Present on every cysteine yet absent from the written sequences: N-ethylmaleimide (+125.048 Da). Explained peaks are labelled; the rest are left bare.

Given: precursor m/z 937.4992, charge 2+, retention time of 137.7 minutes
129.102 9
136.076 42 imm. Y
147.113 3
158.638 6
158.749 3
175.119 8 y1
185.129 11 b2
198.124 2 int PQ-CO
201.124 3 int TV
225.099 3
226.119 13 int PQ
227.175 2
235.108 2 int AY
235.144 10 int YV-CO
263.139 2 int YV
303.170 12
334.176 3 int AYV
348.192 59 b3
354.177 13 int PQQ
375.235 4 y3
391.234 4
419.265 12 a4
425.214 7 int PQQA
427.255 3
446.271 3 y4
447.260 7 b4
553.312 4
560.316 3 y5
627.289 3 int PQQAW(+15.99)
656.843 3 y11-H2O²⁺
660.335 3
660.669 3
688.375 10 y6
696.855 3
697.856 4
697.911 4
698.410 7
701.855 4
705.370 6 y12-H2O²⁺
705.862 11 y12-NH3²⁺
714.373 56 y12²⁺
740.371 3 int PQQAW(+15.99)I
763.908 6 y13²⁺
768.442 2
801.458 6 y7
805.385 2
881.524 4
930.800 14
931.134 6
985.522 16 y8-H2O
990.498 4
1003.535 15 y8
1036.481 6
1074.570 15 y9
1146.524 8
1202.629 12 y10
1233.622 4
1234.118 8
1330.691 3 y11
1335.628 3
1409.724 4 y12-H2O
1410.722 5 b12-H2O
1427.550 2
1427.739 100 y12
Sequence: LAYVPQQAW(+15.99)IQNATVR (confidence 0.90)
Mods: oxidation on W9; Elemental formula: C85H132N24O24; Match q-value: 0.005; From protein: ABC-type glutathione-S-conjugate transporter (MRP, Q7KTC0); Stretches of unproven order: L1-A2, T14-V15

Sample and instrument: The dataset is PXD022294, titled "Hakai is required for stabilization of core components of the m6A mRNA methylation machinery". The sample comes from Drosophila melanogaster. The sample: strain: S2R+; material: cells; genotype: control knockdown (lacZ dsRNA). Enzyme: trypsin. MS instrument: Q Exactive Plus | fragmentation: HCD.